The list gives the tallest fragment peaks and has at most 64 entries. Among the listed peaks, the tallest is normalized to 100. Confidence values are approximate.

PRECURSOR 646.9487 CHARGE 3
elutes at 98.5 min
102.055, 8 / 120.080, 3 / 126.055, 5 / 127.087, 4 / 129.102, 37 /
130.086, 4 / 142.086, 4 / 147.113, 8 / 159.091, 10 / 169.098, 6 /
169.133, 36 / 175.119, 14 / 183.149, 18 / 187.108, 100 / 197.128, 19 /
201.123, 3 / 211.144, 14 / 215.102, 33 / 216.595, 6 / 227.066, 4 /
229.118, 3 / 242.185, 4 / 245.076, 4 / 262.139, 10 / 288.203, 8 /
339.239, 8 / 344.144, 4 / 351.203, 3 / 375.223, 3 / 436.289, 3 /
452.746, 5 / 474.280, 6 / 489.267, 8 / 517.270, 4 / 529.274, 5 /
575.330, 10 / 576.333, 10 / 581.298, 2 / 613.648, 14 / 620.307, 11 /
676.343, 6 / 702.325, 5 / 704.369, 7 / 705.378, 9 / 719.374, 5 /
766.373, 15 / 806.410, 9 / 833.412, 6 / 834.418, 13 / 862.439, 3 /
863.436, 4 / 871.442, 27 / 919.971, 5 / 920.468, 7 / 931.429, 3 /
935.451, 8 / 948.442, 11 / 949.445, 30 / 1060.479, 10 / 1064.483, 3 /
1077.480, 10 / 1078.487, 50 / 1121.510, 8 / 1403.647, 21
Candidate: VDIDQC(cam)SSDGWFSGTHK [highly likely, 90%]
Modifications: carbamidomethylation on C6
Calculated monoisotopic mass: 1937.8214 Da
Bonds covered: 5 of 16
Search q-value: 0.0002
Protein: Metabotropic glycine receptor (GPR158, Q5T848)
Position in protein: 313-329
Neutral mass: 1937.824 Da
Order not fixed by the main ion series: V1-D2, I3-S7, S8-W11, S13-H16
Labelled peaks:
187.108 → a(2)
129.102 → y(1)-H2O
215.102 → b(2)
159.091 → imm W
147.113 → y(1)
1121.510 → y(10)
676.343 → y(6)
529.274 → y(5)
130.086 → y(1)-NH3
120.080 → imm F
Probable second peptide in the scan: DVEDEETWIR, 2+, precursor 646.29. Ions: y(1) 175.119, y(2) 288.203, b(3) 344.144, y(3) 474.280, y(4) 575.330, y(5) 704.369, y(6) 833.412, y(7) 948.442, y(8) 1077.480

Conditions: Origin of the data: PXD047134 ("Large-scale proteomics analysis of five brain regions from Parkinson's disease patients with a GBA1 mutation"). The sample was obtained from Homo sapiens. Sample conditions: material: brain tissue; clinical group: idiopathic Parkinson's disease. The protease used was trypsin. Instrument = Q Exactive HF; fragmentation = HCD.